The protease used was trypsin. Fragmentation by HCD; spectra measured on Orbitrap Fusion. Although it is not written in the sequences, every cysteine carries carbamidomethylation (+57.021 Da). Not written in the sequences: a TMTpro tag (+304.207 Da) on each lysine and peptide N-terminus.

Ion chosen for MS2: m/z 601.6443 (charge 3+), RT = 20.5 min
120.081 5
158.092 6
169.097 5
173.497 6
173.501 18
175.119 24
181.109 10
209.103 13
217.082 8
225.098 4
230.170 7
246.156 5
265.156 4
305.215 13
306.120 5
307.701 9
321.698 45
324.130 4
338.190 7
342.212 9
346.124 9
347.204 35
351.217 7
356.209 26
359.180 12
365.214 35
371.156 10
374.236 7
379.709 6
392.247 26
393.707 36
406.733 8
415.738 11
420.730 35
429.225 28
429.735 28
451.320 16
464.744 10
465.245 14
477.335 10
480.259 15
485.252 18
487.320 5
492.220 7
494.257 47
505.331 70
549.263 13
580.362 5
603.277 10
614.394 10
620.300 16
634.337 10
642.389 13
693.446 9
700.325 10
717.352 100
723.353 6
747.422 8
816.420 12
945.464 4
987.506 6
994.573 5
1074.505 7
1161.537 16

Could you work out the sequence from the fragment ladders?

For precursor m/z 601.6443 and charge 3+: neutral mass 1801.911 Da.

From a start of water plus a proton (19.018), the y ions read from the C-terminal end:
y1 175.119: +156.101 = R
y2 246.156: +71.037 = A
y3 347.204: +101.048 = T
y5 549.263: +202.059 = a gap that fits A + M, or D + S (order open)
y6 620.300: +71.037 = A
y7 717.352: +97.052 = P
y8 816.420: +99.068 = V
y9 945.464: +129.044 = E
y10 1074.505: +129.041 = E
y11 1161.537: +87.032 = S
From: last y ion; to: whole peptide (MH+); difference: 641.38 = a gap of unknown composition

b ions, from the N-terminus, starting at a proton (1.007):
b1 392.247: +391.240 = S with the terminal +304.21
b2 505.331: +113.084 = L/I
b3 642.389: +137.058 = H
b ion 987.506: +345.117 = a gap of unknown composition

These steps get as far as SLHSEEVPA<gap 202.059>TAR, leaving the gaps open. L stands for leucine or isoleucine, which have the same mass.

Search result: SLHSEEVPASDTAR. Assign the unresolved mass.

- SD: calculated 202.059, observed 202.059
The whole peptide comes to 1801.913 Da, against 1801.911 measured.

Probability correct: 99%
What each peak is: 717.35 -> y7; 505.33 -> b2; 494.26 -> b6(2+); 321.70 -> b3(2+); 365.21 -> b4(2+); 420.73 -> b5-H2O(2+); 347.20 -> y3; 429.74 -> b5(2+); 356.21 -> b4-H2O(2+); 392.25 -> b1; 175.12 -> y1; 485.25 -> b6-H2O(2+); 620.30 -> y6; 1161.54 -> y11; 642.39 -> b3; 305.22 -> tag ion; 549.26 -> y5; 816.42 -> y8; 359.18 -> y7(2+); 614.39 -> a3; 477.34 -> a2; 700.33 -> y7-NH3; 371.16 -> internal-PASD; 603.28 -> y6-NH3; 346.12 -> internal-SEE; 217.08 -> internal-SE; 1074.51 -> y10; 987.51 -> b6; 158.09 -> y1-NH3; 246.16 -> y2; 169.10 -> internal-PA; 487.32 -> b2-H2O; 225.10 -> internal-HS; 945.46 -> y9